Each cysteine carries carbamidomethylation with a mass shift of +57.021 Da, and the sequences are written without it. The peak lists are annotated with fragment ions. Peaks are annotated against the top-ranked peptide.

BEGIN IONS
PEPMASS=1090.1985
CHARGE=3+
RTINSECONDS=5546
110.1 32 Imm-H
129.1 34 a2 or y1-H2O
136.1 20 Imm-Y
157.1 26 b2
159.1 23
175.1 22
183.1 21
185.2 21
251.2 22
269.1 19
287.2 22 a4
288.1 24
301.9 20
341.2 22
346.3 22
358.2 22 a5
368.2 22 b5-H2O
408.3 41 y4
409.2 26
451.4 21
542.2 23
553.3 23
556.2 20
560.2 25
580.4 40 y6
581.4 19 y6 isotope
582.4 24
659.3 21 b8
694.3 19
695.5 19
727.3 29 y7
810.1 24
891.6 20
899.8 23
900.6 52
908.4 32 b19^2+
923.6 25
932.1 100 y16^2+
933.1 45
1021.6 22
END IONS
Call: VGTGATGDIATVHLLPPTLM(+15.99)AQW(+31.99)YFGDSSSK
Est. probability: 35%
Competing matches: none in contention

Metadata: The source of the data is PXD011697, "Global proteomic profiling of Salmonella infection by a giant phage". Proteolytic enzyme: trypsin. The mass spectrometer used for acquisition was Orbitrap Fusion Lumos. MS2 resolution: low (0.5 m/z tolerance).